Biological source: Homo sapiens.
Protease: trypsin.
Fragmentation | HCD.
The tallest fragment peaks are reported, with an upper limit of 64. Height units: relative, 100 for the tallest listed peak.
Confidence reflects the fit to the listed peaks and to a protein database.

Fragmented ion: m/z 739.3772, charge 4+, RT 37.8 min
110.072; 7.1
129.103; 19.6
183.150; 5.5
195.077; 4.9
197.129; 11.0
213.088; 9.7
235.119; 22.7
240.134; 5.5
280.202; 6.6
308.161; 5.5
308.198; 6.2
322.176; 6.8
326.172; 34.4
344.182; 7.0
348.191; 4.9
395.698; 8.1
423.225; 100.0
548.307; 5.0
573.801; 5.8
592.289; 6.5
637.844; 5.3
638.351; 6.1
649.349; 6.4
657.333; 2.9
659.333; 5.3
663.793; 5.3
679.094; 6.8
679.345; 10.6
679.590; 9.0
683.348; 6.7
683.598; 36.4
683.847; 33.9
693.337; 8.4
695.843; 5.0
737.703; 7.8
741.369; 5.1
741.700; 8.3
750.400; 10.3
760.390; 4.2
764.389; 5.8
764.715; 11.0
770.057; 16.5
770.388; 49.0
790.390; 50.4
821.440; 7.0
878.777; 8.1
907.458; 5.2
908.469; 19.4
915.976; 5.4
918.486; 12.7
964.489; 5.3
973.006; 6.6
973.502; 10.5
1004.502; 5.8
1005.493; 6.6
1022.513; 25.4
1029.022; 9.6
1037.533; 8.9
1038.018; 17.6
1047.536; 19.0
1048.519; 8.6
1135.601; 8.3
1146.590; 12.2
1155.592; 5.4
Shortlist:
  [-17.0265]-QIPPLDPHENGNNGTIKVEKPTMQASR (secure, 99%)
Precursor mass error: +2.7 ppm
Backbone bonds with an ion: 14 of 26
Measured neutral mass: 2953.480 Da
Marked peaks: 592.289 (y5), 693.337 (y6), 790.390 (y7), 395.698 (y7 2+), 918.486 (y8), 1047.536 (y9), 1146.590 (y10), 573.801 (y10 2+), 637.844 (y11 2+), 915.976 (y17 2+), 973.006 (y18 2+), 1037.533 (y19 2+), 737.703 (y20 3+), 770.057 (y21 3+), 683.348 (y25 4+), 322.176 (b3), 821.440 (y15-H2O 2+), 907.458 (y17-NH3 2+), 964.489 (y18-NH3 2+), 1029.022 (y19-NH3 2+), 197.129 (a2), 308.198 (IPP internal), 326.172 (PLD internal), 423.225 (PPLD internal), 657.333 (PPLDPH internal), 110.072 (H immonium), 638.351 (y11 2+ M+1), 973.502 (y18 2+ M+1)